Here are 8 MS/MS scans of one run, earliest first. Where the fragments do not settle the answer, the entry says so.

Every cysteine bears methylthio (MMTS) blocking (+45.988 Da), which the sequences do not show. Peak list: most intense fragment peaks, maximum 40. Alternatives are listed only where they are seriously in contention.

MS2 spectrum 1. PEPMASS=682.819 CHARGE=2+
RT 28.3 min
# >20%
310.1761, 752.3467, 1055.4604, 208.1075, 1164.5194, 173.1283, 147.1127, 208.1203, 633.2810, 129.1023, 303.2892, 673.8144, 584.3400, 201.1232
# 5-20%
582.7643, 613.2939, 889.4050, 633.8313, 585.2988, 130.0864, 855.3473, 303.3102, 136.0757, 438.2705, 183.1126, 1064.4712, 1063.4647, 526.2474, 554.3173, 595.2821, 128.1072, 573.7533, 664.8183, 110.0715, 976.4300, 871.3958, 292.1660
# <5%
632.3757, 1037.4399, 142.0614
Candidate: VTTSSHPETDYK
Confidence in the match: near certain
Close rivals: none found
Formula: C58H89N15O23; Taxon: Mus musculus; Measured neutral mass: 1363.623 Da; Stretches of unproven order: P7-E8, T9-D10
Ion assignments: 110.0715 (imm(H)) | 129.1023 (y(1)-H2O) | 130.0864 (y(1)-NH3) | 136.0757 (imm(Y)) | 147.1127 (y(1)) | 173.1283 (a(2)) | 183.1126 (b(2)-H2O) | 201.1232 (b(2)) | 292.1660 (y(2)-H2O) | 310.1761 (y(2)) | 526.2474 (y(4)) | 573.7533 (y(10)-H2O^2) | 582.7643 (y(10)^2) | 585.2988 (a(6)) | 595.2821 (b(6)-H2O) | 613.2939 (b(6)) | 633.2810 (y(11)^2) | 673.8144 (prec-H2O^2) | 752.3467 (y(6)) | 871.3958 (y(7)-H2O) | 889.4050 (y(7)) | 976.4300 (y(8)) | 1037.4399 (b(10)-H2O) | 1055.4604 (b(10)) | 1063.4647 (y(9)) | 1064.4712 (y(9) 13C) | 1164.5194 (y(10))

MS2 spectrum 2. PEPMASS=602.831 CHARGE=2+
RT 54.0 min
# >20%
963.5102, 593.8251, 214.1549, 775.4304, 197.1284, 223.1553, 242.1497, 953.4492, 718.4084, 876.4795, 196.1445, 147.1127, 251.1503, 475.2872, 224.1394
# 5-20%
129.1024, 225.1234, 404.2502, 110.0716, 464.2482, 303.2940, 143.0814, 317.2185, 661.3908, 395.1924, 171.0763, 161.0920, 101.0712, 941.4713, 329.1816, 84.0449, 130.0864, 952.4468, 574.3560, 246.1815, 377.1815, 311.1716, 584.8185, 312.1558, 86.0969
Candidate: QLSTGGSVASAVK
Confidence in the match: near certain
Close rivals: none found
Formula: C50H89N15O19; Taxon: Mus musculus; Measured neutral mass: 1203.647 Da; Stretches of unproven order: Q1-L2
Ion assignments: 84.0449 (imm(Q-NH3)) | 86.0969 (imm(L/I)) | 101.0712 (a(1)) | 129.1024 (y(1)-H2O) | 130.0864 (y(1)-NH3) | 147.1127 (y(1)) | 214.1549 (a(2)) | 224.1394 (b(2)-H2O) | 225.1234 (b(2)-NH3) | 242.1497 (b(2)) | 246.1815 (y(2)) | 311.1716 (b(3)-H2O) | 312.1558 (b(3)-NH3) | 317.2185 (y(3)) | 329.1816 (b(3)) | 404.2502 (y(4)) | 475.2872 (y(5)) | 574.3560 (y(6)) | 593.8251 (prec-H2O^2) | 661.3908 (y(7)) | 718.4084 (y(8)) | 775.4304 (y(9)) | 876.4795 (y(10)) | 941.4713 (b(11)-H2O) | 963.5102 (y(11))

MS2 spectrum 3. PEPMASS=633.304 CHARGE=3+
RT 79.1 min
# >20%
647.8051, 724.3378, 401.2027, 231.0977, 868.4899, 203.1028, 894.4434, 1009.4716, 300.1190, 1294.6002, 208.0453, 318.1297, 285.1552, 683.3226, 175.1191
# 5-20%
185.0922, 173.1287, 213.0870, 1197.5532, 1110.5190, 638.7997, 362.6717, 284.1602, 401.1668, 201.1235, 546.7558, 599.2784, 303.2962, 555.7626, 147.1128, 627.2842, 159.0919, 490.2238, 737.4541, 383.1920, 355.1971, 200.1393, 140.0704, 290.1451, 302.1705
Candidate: TESLTAPSTN[Deamidated]GLPHAEDR with an M+1 precursor
Confidence in the match: very likely
Close rivals: none found
Formula: C78H125N23O32; Taxon: Mus musculus; Measured neutral mass: 1896.890 Da (M+1 peak); Stretches of unproven order: T1-E2, L4-T5, G11-L12, A15-E16
Ion assignments: 173.1287 (internal SL-CO) | 175.1191 (y(1)) | 185.0922 (internal PS) | 201.1235 (internal SL) | 203.1028 (a(2)) | 213.0870 (b(2)-H2O) | 231.0977 (b(2)) | 284.1602 (internal SLT-H2O) | 290.1451 (y(2)) | 300.1190 (b(3)-H2O) | 302.1705 (internal SLT) | 318.1297 (b(3)) | 362.6717 (y(6)^2) | 383.1920 (internal N[Deamidated]GLP) | 401.1668 (internal PSTN[Deamidated]) | 490.2238 (y(4)) | 546.7558 (y(10)-H2O^2) | 555.7626 (y(10)^2) | 599.2784 (y(11)^2) | 627.2842 (y(5)) | 638.7997 (y(12)-H2O^2) | 647.8051 (y(12)^2) | 683.3226 (y(13)^2) | 724.3378 (y(6)) | 894.4434 (y(8)) | 1009.4716 (y(9)) | 1110.5190 (y(10)) | 1197.5532 (y(11)) | 1294.6002 (y(12))

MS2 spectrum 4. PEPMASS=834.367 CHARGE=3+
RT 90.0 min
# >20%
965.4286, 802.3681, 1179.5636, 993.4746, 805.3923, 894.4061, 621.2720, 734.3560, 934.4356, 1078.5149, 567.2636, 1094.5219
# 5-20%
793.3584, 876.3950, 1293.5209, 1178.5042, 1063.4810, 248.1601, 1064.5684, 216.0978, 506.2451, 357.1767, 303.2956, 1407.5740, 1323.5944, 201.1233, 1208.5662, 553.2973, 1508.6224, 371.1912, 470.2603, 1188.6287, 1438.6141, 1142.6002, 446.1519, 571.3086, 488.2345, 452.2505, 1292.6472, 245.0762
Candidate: AN[Ammonia-loss]GNARPETVTNDDEEALDEETK
Confidence in the match: long shot
Close rivals: ANGN[Ammonia-loss]ARPETVTNDDEEALDEETK, long shot
Too few site-determining ions to place the modification firmly.
Measured neutral mass: 2500.079 Da
Ion assignments for the leading candidate: 201.1233 (internal TV) | 216.0978 (internal TN) | 245.0762 (internal DE) | 248.1601 (y(2)) | 446.1519 (internal TNDD) | 488.2345 (y(4)-H2O) | 506.2451 (y(4)) | 567.2636 (b(6)) | 621.2720 (y(5)) | 734.3560 (y(6)) | 793.3584 (b(8)) | 805.3923 (y(7)) | 876.3950 (b(9)-H2O) | 894.4061 (b(9)) | 934.4356 (y(8)) | 993.4746 (b(10)) | 1063.4810 (y(9)) | 1094.5219 (b(11)) | 1178.5042 (y(10)) | 1208.5662 (b(12)) | 1293.5209 (y(11)) | 1323.5944 (b(13)) | 1407.5740 (y(12)) | 1438.6141 (b(14)) | 1508.6224 (y(13))

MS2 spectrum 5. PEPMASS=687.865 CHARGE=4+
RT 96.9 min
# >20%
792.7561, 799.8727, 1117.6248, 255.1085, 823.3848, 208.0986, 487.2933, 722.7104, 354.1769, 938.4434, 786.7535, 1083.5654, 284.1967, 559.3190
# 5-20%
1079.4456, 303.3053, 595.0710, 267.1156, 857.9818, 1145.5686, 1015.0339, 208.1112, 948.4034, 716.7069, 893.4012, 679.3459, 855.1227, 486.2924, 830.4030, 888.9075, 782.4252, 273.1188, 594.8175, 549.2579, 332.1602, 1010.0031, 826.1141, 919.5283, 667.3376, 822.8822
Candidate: NASVPIHTEVHTTDKPTGFNIELVK with an M+1 precursor
Confidence in the match: very likely
Close rivals: none found
Formula: C122H195N33O39; Taxon: Mus musculus; Measured neutral mass: 2747.431 Da (M+1 peak); Stretches of unproven order: N1-S3, P5-I6, T8-K15, P16-T17, G18-K25
Ion assignments: 255.1085 (b(3)-H2O) | 273.1188 (b(3)) | 354.1769 (b(4)-H2O) | 559.3190 (y(10)^2) | 722.7104 (y(19)^3) | 792.7561 (y(21)^3) | 919.5283 (y(8)) | 1015.0339 (y(18)^2) | 1083.5654 (y(19)^2) | 1117.6248 (y(10))

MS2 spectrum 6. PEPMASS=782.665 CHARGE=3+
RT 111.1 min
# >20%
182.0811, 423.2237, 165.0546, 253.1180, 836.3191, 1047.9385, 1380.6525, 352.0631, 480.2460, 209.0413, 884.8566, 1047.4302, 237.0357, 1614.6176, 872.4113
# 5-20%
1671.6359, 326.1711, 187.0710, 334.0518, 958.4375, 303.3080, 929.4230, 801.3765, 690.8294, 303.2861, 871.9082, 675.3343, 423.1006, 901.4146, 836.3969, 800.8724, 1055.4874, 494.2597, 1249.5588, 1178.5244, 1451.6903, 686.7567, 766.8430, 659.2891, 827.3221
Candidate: CSDAAGYPHATHDLEGPPLDAY
Confidence in the match: very likely
Close rivals: none found
Formula: C101H144N26O35S2; Taxon: Mus musculus; Measured neutral mass: 2344.973 Da; Stretches of unproven order: C1-S2, A5-D13, L14-E15, P18-D20
Ion assignments: 182.0811 (y(1)) | 187.0710 (internal DA) | 209.0413 (a(2)) | 237.0357 (b(2)) | 253.1180 (y(2)) | 326.1711 (internal PLD) | 334.0518 (b(3)-H2O) | 352.0631 (b(3)) | 423.1006 (b(4)) | 423.2237 (internal PPLD) | 494.2597 (internal PPLDA) | 659.2891 (internal PHATHD) | 675.3343 (y(6)) | 686.7567 (b(13)^2) | 690.8294 (y(13)-H2O^2) | 827.3221 (b(16)-H2O^2) | 884.8566 (b(17)^2) | 1047.4302 (b(20)^2) | 1047.9385 (b(20)^2 13C) | 1055.4874 (y(20)^2) | 1380.6525 (y(13)-H2O) | 1614.6176 (b(15)) | 1671.6359 (b(16))

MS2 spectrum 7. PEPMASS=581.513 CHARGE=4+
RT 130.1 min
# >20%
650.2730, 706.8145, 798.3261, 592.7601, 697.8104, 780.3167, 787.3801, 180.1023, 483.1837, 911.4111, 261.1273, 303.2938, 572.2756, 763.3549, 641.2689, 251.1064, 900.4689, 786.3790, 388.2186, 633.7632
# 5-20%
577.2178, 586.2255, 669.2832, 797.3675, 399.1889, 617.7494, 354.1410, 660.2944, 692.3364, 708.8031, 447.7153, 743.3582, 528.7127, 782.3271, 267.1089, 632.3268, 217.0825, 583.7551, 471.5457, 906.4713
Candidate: SEHEVSEIIDGLSEQENLEK with a potassium ion in place of a proton (+37.956 Da); the site is not settled
Confidence in the match: very likely
Close rivals: none found
Taxon: Mus musculus; Measured neutral mass: 2322.023 Da
Ion assignments: 217.0825 (b(2)) | 267.1089 (internal EH) | 354.1410 (b(3)) | 483.1837 (b(4)) | 617.7494 (b(11)^2) | 632.3268 (y(5)) | 641.2689 (y(11)-H2O^2) | 650.2730 (y(11)^2) | 669.2832 (b(6)) | 697.8104 (y(12)-H2O^2) | 706.8145 (y(12)^2) | 708.8031 (b(13)-H2O^2) | 743.3582 (y(6)-NH3) | 763.3549 (y(13)^2) | 780.3167 (b(7)-H2O) | 782.3271 (b(14)^2) | 798.3261 (b(7)) | 911.4111 (b(8))

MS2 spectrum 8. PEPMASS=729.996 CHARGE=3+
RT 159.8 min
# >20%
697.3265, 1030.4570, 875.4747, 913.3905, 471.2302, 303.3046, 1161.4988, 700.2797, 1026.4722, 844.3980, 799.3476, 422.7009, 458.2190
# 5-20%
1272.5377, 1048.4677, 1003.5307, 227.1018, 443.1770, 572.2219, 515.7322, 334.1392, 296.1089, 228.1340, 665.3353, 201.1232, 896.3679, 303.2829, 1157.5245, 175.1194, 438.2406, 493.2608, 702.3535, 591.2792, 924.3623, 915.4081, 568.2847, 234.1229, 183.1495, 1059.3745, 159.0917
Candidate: RQADPEFADMINVQEFCK with an M+1 precursor
Confidence in the match: near certain
Close rivals: none found
Formula: C93H143N25O30S3; Taxon: Mus musculus; Measured neutral mass: 2186.966 Da (M+1 peak); Stretches of unproven order: R1-D4, C17-K18
Ion assignments: 227.1018 (internal PE) | 228.1340 (internal IN) | 296.1089 (y(2)) | 334.1392 (internal FAD) | 422.7009 (b(7)^2) | 443.1770 (y(3)) | 458.2190 (b(8)^2) | 471.2302 (b(4)) | 515.7322 (b(9)^2) | 568.2847 (b(5)) | 572.2219 (y(4)) | 697.3265 (b(6)) | 700.2797 (y(5)) | 799.3476 (y(6)) | 844.3980 (b(7)) | 896.3679 (y(7)-NH3) | 913.3905 (y(7)) | 1026.4722 (y(8)) | 1030.4570 (b(9)) | 1157.5245 (y(9)) | 1161.4988 (b(10)) | 1272.5377 (y(10))

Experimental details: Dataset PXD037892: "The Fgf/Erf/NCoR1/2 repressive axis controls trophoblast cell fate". Sampled organism(s): Mus musculus. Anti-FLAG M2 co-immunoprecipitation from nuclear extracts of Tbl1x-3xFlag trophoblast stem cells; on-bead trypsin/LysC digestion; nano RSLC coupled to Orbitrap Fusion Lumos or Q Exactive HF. Proteolysis was carried out with trypsin. The spectra were recorded with HCD fragmentation.